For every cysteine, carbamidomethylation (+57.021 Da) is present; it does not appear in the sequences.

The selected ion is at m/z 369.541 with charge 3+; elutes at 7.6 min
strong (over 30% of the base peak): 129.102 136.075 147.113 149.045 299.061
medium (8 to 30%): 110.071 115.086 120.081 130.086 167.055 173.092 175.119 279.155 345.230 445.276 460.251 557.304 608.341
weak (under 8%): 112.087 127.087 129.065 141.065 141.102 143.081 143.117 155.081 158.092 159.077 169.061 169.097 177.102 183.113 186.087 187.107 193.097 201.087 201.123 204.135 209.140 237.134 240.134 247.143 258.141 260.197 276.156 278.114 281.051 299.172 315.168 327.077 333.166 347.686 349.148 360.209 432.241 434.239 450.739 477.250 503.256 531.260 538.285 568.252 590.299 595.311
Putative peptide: GQKVHPN(deam)GIR 90%
Chemical formula: C47H79N17O14
Theoretical neutral mass: 1105.5992 Da
Bond coverage: 5 of 9
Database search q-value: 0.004
Precursor neutral mass: 1105.601 Da
Ions assigned:
y(1)	175.12
y(4)	460.25
y(5)	557.30
y(5)^2	279.16
y(6)^2	347.69
b(2)	186.09
b(2)-NH3	169.06
a(2)	158.09
Imm-H	110.07
Imm-R-NH3	112.09

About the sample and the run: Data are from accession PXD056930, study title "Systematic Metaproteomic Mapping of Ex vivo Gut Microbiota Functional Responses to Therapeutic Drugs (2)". The sample: organism: human gut metagenome; material: feces (ex vivo cultured gut microbiota). The proteins were cleaved with trypsin. Fragmentation: HCD; instrument: Orbitrap Exploris 480.